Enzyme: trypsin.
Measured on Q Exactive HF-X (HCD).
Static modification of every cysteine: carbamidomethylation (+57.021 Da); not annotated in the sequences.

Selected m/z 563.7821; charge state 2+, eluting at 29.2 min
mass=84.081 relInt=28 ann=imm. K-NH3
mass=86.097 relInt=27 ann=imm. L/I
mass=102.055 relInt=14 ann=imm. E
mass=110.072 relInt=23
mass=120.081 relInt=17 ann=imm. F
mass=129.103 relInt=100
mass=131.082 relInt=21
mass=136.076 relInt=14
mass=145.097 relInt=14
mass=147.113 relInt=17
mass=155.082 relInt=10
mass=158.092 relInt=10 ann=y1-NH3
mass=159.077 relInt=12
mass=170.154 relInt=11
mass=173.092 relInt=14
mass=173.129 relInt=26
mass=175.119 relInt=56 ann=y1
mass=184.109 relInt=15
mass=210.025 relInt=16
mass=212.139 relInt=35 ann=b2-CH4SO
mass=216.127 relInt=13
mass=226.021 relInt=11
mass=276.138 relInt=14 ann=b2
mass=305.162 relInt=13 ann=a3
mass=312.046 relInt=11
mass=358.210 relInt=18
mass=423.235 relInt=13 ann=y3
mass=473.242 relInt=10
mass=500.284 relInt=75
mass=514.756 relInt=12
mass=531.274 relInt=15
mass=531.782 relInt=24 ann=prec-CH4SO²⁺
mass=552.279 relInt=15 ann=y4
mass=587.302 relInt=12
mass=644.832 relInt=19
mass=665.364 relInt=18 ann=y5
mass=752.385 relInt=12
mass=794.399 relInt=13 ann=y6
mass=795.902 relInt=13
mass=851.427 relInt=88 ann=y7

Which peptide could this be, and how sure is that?
M[+15.9949]KGELEFTR
Chance of being right: 99%